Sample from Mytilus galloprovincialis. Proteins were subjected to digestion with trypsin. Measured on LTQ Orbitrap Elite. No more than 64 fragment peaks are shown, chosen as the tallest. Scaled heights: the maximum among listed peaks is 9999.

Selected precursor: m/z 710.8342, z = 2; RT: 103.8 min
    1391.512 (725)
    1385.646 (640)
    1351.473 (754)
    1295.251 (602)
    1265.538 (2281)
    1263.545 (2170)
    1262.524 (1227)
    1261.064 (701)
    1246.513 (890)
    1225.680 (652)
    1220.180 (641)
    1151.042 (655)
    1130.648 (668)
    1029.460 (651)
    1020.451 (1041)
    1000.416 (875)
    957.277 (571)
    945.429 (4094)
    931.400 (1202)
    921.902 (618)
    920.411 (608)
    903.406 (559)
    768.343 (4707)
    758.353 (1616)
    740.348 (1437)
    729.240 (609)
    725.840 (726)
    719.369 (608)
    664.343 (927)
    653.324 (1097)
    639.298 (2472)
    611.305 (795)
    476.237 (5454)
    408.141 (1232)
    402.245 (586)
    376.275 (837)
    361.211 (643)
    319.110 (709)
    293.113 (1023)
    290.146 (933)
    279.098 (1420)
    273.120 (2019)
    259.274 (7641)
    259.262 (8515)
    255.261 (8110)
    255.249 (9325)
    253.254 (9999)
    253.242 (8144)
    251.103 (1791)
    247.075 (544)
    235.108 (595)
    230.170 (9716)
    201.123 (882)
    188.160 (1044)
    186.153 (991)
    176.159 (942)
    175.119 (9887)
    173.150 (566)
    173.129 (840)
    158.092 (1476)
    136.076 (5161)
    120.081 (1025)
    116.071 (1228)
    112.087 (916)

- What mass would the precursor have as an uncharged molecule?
  1419.654 Da; that is (m/z − 1.00728) times 2.

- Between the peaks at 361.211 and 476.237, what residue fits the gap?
  The separation is 115.026, consistent with aspartate (D) at residue mass 115.027.

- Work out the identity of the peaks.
  175.12 → y1 +R
290.15 → y2 +D
653.32 → y5 +YSI
945.43 → y7 +YE
361.21 → b1 +(tmt)-M
476.24 → b2 +D
639.30 → b3 +Y
768.34 → b4 +E
931.40 → b5 +Y
158.09 → y1-17
273.12 → y2-17
611.31 → a3
740.35 → a4
903.41 → a5
408.14 → int. DYE
112.09 → immonium R-17
136.08 → immonium Y
230.17 → whole tag

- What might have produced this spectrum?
  (tmt)-MDYEYSIDR
Est. probability: 0.99

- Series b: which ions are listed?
  b1, b2, b3, b4 and b5.